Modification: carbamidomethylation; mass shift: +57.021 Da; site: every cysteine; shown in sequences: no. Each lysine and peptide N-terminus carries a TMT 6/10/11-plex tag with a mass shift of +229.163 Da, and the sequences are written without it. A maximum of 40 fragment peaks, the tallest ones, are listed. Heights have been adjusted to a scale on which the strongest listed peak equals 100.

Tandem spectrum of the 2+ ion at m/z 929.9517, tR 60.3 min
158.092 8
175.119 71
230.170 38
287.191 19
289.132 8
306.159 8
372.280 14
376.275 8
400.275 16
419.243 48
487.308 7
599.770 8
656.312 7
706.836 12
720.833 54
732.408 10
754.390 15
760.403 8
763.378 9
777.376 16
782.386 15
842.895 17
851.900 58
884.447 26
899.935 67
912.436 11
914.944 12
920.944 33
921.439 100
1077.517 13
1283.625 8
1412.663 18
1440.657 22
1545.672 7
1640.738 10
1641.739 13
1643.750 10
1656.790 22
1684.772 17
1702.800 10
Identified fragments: y1 +R = 175.119 | y2 +M = 306.159 | y3 +L = 419.243 | y6 +AIE = 732.408 | y9 +ANC = 1077.517 | b1 +G = 287.191 | b2 +L = 400.275 | b3 +S = 487.308 | b6 +GSE[Cation:Na] = 782.386 | b12 = 1440.657 | b14 +LM = 1684.772 | y1-NH3 = 158.092 | y2-NH3 = 289.132 | a2 = 372.280 | a6 = 754.390 | a12 = 1412.663 | a14 = 1656.790 | prec-H2O++ = 920.944 | prec-NH3++ = 921.439 | cleaved tag = 230.170
Candidate: GLSGSEANCAIELMR, carrying a sodium ion in place of a proton (+21.982 Da) at an undetermined site, good, 90%
Protein: Hemocyanin type 1 (A0A7R6RYX0)

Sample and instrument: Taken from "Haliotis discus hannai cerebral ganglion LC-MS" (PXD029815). The biological source of the sample is Haliotis discus hannai. Sample details: run type: fraction series; material: cerebral ganglion; time of day: 00:00 (group D) and 12:00 (group L) mixed in TMT set. Digest: trypsin. Acquisition details: instrument LTQ FT, fragmentation HCD.